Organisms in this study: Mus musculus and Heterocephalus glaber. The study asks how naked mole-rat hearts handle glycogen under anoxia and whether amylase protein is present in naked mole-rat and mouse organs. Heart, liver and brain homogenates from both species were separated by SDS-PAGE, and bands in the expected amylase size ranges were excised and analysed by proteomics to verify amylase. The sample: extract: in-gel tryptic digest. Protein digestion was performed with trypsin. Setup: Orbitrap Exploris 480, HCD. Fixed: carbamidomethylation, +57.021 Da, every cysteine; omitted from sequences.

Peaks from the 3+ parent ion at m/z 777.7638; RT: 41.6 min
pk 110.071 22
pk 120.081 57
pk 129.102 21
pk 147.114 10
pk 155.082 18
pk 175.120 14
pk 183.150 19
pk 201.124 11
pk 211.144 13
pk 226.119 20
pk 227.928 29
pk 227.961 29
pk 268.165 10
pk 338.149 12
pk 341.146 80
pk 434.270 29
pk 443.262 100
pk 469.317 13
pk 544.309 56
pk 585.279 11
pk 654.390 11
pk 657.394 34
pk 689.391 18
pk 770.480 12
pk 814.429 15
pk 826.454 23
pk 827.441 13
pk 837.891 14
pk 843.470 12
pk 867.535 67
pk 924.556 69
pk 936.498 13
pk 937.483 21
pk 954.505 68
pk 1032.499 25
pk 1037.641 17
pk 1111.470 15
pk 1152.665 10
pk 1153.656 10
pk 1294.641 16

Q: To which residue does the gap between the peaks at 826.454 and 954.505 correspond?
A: The separation is 128.051, consistent with glutamine (Q) at residue mass 128.059.

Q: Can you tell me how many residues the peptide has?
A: Its length is 23 residues.

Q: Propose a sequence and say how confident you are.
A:
1. KLQVNAGDQPGADLGPLITPQAK (firm, 99%)

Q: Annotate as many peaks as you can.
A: 129.102 y1-H2O, 147.114 y1, 155.082 internal PG, 183.150 internal PL-CO, 201.124 y2-NH3, 211.144 internal PL, 226.119 internal QP, 268.165 internal LGP, 341.146 internal DQP, 434.270 y8²⁺, 443.262 y4, 469.317 b4, 544.309 y5, 654.390 b6, 657.394 y6, 689.391 y14²⁺, 770.480 y7, 826.454 b8, 867.535 y8, 924.556 y9, 936.498 b9-H2O, 937.483 b9-NH3, 954.505 b9, 1037.641 y10, 1152.665 y11, 1294.641 b13

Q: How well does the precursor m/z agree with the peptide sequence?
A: m/z calculated: 777.7604. Resulting error: +4.4 ppm.